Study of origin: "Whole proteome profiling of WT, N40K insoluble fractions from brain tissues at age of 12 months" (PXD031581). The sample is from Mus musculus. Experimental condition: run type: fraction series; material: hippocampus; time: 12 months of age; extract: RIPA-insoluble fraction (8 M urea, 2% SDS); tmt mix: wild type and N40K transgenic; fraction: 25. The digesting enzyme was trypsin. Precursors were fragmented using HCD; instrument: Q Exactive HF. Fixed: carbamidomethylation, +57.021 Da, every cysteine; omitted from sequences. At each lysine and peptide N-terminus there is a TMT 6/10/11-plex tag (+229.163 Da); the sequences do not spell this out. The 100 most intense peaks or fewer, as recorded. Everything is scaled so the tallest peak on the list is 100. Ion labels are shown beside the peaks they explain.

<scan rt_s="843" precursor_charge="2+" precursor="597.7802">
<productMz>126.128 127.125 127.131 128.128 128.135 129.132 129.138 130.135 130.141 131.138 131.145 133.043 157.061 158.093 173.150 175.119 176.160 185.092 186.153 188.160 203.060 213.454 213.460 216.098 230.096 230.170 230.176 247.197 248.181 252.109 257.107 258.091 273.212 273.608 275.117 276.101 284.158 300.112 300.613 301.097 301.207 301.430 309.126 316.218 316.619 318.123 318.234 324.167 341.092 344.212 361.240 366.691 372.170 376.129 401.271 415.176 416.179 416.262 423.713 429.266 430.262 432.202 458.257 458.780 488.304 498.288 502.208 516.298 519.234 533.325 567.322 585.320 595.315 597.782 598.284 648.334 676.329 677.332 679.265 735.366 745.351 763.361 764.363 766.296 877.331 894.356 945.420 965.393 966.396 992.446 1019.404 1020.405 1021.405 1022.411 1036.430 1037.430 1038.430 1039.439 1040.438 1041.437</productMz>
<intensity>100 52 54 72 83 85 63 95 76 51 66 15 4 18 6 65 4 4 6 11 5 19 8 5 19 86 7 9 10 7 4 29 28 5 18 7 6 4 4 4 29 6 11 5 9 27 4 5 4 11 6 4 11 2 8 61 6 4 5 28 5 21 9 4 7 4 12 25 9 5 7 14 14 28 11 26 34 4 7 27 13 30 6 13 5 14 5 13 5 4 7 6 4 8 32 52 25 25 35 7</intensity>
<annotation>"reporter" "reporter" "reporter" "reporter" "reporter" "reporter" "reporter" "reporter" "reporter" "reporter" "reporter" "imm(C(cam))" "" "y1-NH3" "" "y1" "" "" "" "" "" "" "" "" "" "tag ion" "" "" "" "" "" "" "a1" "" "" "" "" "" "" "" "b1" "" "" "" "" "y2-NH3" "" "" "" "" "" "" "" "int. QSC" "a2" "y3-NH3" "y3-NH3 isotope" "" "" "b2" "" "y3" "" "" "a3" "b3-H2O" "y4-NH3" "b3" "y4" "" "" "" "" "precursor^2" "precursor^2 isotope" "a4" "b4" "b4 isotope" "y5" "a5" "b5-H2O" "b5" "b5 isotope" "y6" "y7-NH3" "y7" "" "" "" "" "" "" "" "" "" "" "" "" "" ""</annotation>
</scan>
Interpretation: AQSCSPCR (confident, 99%)
PTMs: only the fixed ones | Elemental formula: C43[13C]4H80N15[15N]O16S2 | Calculated mass: 1193.5484 Da | Intensity explained: 72% | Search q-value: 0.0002 | From protein: Adenomatous polyposis coli protein 2 (Apc2, Q9Z1K7)